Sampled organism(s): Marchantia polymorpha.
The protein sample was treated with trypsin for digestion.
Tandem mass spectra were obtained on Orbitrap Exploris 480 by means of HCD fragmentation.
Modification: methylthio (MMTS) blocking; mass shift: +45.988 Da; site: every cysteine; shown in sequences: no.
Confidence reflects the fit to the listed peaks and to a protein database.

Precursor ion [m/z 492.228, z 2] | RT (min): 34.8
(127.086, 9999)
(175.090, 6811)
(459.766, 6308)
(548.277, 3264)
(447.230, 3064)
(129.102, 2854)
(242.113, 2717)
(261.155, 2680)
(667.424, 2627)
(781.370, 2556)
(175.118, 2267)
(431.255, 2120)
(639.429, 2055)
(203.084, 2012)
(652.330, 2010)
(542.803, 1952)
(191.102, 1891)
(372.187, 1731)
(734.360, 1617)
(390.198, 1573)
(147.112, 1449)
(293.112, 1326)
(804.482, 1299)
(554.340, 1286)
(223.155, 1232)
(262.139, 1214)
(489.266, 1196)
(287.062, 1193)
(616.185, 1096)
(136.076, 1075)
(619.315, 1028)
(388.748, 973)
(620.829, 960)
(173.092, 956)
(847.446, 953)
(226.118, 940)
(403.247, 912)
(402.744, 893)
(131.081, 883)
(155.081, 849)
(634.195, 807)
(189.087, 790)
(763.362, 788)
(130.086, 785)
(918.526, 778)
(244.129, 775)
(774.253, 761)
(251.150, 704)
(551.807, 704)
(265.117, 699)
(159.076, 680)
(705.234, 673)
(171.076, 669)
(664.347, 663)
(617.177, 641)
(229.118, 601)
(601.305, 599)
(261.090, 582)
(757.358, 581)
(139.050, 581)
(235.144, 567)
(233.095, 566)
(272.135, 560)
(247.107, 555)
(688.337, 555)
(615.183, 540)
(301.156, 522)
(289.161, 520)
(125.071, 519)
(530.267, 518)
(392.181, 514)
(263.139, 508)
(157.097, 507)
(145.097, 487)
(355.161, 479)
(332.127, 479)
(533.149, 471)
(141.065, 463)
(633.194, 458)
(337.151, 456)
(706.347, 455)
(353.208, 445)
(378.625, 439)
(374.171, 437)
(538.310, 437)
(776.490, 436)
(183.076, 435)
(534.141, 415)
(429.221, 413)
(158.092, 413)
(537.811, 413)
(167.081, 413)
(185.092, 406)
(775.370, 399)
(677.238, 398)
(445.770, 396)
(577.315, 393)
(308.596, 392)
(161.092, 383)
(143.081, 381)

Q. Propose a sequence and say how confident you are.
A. AMEYVENK
Estimated probability: 99%

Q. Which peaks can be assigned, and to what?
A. 129.102 is y_1-H2O, 130.086 is y_1-NH3, 136.076 is immonium Y, 147.112 is y_1, 175.090 is a_2, 203.084 is b_2, 244.129 is y_2-NH3, 261.155 is y_2, 332.127 is b_3, 372.187 is y_3-H2O, 374.171 is EYV-H2O internal, 390.198 is y_3, 392.181 is EYV internal, 489.266 is y_4, 652.330 is y_5, 763.362 is y_6-H2O, 781.370 is y_6

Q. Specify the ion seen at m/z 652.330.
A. m/z 652.330 is y_5: the last 5 residues (YVENK), charge 1+.

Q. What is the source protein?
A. S1 motif domain-containing protein (Mp_1g12810, A0AAF6APH8), residues 1976 to 1983 (not unique: other genes encoding it, 1).

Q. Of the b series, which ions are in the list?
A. b2 and b3.

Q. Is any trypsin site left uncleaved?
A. None present.